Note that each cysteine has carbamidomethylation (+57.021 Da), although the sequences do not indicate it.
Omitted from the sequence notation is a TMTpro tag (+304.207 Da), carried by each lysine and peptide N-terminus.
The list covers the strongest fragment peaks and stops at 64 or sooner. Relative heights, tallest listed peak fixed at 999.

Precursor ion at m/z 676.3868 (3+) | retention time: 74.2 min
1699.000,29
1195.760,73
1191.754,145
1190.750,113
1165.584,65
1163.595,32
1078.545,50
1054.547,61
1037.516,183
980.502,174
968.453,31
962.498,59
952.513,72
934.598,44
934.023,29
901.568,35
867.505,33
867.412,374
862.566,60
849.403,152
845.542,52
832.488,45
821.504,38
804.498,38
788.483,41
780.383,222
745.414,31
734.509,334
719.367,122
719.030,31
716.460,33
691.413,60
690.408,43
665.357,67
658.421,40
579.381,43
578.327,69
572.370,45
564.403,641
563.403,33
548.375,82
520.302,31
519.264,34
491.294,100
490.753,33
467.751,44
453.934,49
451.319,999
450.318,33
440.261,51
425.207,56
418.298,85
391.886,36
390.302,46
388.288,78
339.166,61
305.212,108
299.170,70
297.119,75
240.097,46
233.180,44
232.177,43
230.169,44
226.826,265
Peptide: WSSDSLGQQGLLK 99%
Calculated monoisotopic mass: 2026.1344 Da
Error: +2.0 ppm
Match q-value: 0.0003
Taxon: Bdellovibrio bacteriovorus
Order not shown by the fragments: G10-L11
Peak labels: 299.170 is internal LGQ | 305.212 is whole tag | 451.319 is y_1+ | 491.294 is b_1+ | 564.403 is y_2+ | 578.327 is b_2+ | 665.357 is b_3+ | 734.509 is y_4+ | 780.383 is b_4+ | 845.542 is y_5-NH3+ | 849.403 is b_5-H2O+ | 862.566 is y_5+ | 867.412 is b_5+ | 980.502 is b_6+ | 1037.516 is b_7+ | 1165.584 is b_8+

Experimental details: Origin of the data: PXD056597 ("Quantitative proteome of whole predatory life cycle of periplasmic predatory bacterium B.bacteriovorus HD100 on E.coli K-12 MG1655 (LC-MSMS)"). Source species: Bdellovibrio bacteriovorus HD100. The sample: strain: HD100 and K-12 MG1655; material: cell pellet; genotype: wild type; medium: Ca/HEPES buffer. Digest: trypsin. The instrument used was Orbitrap Fusion Lumos.